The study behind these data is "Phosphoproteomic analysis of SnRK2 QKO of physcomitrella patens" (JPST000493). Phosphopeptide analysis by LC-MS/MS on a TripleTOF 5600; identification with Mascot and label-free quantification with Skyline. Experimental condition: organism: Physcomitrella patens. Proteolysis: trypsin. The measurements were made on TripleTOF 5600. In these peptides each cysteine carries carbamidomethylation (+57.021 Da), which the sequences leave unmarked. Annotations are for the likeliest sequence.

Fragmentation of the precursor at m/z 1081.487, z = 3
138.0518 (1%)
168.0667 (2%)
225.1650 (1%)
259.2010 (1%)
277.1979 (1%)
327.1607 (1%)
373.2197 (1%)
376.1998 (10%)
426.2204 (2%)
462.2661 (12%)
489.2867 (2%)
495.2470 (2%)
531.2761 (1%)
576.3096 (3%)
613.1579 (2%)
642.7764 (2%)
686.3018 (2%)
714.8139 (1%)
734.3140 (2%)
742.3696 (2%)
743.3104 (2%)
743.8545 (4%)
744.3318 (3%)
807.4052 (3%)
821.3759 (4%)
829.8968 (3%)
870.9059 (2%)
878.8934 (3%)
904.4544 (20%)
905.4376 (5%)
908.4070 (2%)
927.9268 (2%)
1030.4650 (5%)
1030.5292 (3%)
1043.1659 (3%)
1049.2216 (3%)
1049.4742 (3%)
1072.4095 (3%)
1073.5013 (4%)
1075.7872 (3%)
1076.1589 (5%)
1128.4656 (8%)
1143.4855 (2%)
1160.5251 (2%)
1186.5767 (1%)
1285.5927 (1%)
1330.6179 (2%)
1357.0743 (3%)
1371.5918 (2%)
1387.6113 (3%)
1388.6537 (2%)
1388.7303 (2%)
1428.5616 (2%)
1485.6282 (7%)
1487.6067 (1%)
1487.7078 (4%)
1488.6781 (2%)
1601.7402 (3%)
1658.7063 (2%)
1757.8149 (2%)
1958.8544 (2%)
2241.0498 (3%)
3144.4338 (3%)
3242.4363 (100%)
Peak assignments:
y3 376.1998
y4 489.2867
b6 531.2761
y5 576.3096
y13(2+) 642.7764
y14(2+) 686.3018
y15(2+) 714.8139
y16-H2O(2+) 734.3140
y16(2+) 743.3104
y17-H3PO4(2+) 743.8545
y8 807.4052
y18(2+) 821.3759
b18-NH3(2+) 870.9059
y9 904.4544
b10-H2O 908.4070
y20(2+) 927.9268
b23-NH3(2+) 1049.4742
b11 1073.5013
y11 1128.4656
b12-NH3 1143.4855
b12 1160.5251
y13-H3PO4 1186.5767
y15-H3PO4 1330.6179
y14 1371.5918
y16 1485.6282
b15 1487.7078
b16 1601.7402
b18 1757.8149
b25-H3PO4 2241.0498
p 3242.4363
Proposed peptide: TGSSVVGNHSFSNNVNGVGGSGVGS(ph)PGSSSISNR
Reliability: very strong, 98%
Chemical formula: C127H205N44O54P | Monoisotopic mass: 3241.4385 Da | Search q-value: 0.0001 | Observed mass: 3241.439 Da | Stretches of unproven order: T1-V6, G7-F11, G17-V18, G22-V23, G24-S25, G27-S29, S32-R34